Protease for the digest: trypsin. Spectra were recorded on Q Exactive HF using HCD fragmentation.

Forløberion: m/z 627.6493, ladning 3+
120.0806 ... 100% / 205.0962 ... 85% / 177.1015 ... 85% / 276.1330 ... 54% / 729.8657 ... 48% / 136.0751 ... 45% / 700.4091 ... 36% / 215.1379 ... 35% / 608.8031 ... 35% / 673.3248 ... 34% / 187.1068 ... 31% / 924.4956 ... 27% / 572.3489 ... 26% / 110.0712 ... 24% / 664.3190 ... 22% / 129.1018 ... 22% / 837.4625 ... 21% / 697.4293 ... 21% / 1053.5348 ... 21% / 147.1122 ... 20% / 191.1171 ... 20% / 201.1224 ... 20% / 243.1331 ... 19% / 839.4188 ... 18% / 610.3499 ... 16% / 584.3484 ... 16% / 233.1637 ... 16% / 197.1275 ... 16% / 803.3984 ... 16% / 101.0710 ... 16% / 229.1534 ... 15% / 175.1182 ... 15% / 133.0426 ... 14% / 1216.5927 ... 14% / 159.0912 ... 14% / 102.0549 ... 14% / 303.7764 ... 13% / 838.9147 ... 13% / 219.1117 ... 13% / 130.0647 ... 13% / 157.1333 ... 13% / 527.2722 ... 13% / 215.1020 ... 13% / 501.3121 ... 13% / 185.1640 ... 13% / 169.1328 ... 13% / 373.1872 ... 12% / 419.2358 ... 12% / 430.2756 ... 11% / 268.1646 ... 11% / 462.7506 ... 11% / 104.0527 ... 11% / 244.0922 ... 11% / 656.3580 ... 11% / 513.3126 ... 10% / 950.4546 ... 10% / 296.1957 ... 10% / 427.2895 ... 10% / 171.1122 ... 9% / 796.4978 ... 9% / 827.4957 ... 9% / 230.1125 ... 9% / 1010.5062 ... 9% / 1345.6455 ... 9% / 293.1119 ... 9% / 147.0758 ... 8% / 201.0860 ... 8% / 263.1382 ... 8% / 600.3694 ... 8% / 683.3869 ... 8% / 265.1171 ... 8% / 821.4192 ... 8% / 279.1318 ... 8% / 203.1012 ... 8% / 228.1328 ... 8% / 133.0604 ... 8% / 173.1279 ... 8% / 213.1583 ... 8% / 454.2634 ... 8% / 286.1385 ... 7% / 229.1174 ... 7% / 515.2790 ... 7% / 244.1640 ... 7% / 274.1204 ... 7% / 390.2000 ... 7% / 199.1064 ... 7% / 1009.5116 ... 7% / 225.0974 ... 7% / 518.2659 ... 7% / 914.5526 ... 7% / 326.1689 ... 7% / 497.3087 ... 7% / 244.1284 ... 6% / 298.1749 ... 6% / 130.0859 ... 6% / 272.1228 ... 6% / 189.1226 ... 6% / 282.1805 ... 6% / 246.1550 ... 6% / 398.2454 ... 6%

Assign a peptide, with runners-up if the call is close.
GFAFLEYESHQAAALAR (near certain, 99%)

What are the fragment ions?
mz,ion
175.1182,y1
246.1550,y2
430.2756,y4
501.3121,y5
572.3489,y6
700.4091,y7
837.4625,y8
419.2358,y8^2
924.4956,y9
462.7506,y9^2
1053.5348,y10
527.2722,y10^2
1216.5927,y11
608.8031,y11^2
1345.6455,y12
673.3248,y12^2
729.8657,y13^2
803.3984,y14^2
838.9147,y15^2
205.0962,b2
276.1330,b3
664.3190,y12-H2O^2
177.1015,a2
191.1171,int. FA-CO
215.1379,int. LE-CO
219.1117,int. FA
225.0974,int. SH
243.1331,int. LE
265.1171,int. EY-CO
293.1119,int. EY
390.2000,int. FLE
101.0710,Imm-Q
102.0549,Imm-E
110.0712,Imm-H
120.0806,Imm-F
136.0751,Imm-Y
839.4188,y15^2+i

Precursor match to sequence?
Error +2.3 ppm vs. calculated m/z 627.6478.